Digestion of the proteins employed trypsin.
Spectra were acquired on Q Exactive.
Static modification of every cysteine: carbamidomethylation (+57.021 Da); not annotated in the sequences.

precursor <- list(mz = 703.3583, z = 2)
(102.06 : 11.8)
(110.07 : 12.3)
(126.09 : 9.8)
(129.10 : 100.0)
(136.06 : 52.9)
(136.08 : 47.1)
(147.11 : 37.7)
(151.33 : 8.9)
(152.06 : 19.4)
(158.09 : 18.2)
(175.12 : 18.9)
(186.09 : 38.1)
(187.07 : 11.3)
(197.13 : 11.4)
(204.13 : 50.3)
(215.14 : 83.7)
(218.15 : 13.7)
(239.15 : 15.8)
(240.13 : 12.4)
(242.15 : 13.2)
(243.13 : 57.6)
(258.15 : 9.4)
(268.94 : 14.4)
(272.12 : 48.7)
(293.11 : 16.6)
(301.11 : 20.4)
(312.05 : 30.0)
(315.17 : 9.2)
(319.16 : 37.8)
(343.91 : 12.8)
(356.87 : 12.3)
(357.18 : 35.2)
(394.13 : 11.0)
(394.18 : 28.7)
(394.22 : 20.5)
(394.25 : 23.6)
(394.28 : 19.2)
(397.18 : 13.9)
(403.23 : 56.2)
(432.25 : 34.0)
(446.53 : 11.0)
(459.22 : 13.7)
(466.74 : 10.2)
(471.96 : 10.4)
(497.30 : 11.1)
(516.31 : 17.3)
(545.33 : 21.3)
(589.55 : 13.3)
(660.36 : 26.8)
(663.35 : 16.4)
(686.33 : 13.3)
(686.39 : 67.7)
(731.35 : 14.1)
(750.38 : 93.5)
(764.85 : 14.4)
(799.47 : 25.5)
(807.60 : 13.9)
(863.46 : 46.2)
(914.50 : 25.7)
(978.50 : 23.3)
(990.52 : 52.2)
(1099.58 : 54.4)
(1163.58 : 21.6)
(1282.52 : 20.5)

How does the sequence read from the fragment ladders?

Converting the precursor at m/z 703.3583 (2+) to neutral mass gives 1404.702 Da.

From a start of water plus a proton (19.018), the y ions read from the C-terminal end:
y1 147.11: +128.09 = K
y2 218.15: +71.04 = A
y4 403.23: +185.08 = a gap (could be A + N, or G + Q, in either order)
y5 516.31: +113.08 = L/I
y6 663.35: +147.04 = M(+15.99)
y7 750.38: +87.03 = S
y8 863.46: +113.08 = L/I
y9 978.50: +115.04 = D
y11 1163.58: +185.08 = a gap (could be A + N, or G + Q, in either order)
Remaining mass between the last y ion and MH+: 242.13 = a gap (could be E + L/I, or K + N, in either order)

We read the b series from the N-terminus, starting from a proton (1.007):
b2 243.13: +242.12 = a gap (could be E + L/I, or K + N, in either order)
b3 357.18: +114.05 = N

Between the cleavages of b 357.18 and y 978.50, by the precursor mass: 71.04 = A

That gives {242.12}NADLSM[+15.9949]L{185.08}AK; these steps do not settle the rest. Mass does not tell L from I, so L stands for either.

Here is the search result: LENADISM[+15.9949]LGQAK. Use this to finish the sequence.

The gap of 242.12 is LE, calculated 242.127.
The gap of 185.08 is GQ, calculated 185.080.
Calculated mass 1404.692 Da; observed 1404.702 Da.

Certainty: 90%
Interpreted peaks: [(147.11, "y1"), (218.15, "y2"), (403.23, "y4"), (516.31, "y5"), (663.35, "y6"), (750.38, "y7"), (863.46, "y8"), (978.50, "y9"), (1163.58, "y11"), (243.13, "b2"), (357.18, "b3"), (129.10, "y1-H2O"), (686.39, "y7-CH4SO"), (799.47, "y8-CH4SO"), (914.50, "y9-CH4SO"), (1099.58, "y11-CH4SO"), (215.14, "a2"), (301.11, "int NAD"), (102.06, "E immonium")]